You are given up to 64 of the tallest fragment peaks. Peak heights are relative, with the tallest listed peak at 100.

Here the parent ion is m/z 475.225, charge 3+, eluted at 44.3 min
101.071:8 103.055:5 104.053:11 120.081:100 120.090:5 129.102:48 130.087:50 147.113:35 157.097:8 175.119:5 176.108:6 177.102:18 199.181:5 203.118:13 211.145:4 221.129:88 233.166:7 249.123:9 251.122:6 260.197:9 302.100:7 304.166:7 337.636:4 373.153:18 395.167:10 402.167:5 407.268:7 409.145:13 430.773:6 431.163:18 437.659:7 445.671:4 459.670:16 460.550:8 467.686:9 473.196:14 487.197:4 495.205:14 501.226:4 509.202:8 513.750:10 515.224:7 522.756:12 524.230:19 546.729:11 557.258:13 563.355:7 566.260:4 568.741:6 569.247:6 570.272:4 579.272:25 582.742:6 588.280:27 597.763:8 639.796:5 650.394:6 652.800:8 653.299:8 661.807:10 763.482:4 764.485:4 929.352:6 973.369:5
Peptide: TFMGATVDGVFLK with a calcium ion in place of two protons (+37.947 Da) (unlocalised)
Probability correct: 0.90
Neutral mass: 1422.653 Da
Labelled peaks:
- y_1, 147.113
- y_2, 260.197
- y_3, 407.268
- y_5, 563.355
- y_10++, 522.756
- y_11++, 588.280
- y_12++, 661.807
- b_2, 249.123
- y_1-H2O, 129.102
- y_1-NH3, 130.087
- y_10-H2O++, 513.750
- y_11-H2O++, 579.272
- y_12-H2O++, 652.800
- y_12-NH3++, 653.299
- a_2, 221.129
- internal GV, 157.097
- internal GVF, 304.166
- imm. M, 104.053
- imm. F, 120.081

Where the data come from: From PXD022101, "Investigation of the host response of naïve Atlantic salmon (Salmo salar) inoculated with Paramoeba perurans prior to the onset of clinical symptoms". The sample was taken from Salmo salar. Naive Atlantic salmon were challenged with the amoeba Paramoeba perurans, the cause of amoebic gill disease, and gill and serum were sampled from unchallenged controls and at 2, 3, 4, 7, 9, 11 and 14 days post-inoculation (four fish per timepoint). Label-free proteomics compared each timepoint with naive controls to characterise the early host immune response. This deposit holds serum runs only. Experimental condition: material: blood serum. The digesting enzyme was trypsin. The fragmentation method was HCD, and the measurements were made on Q Exactive.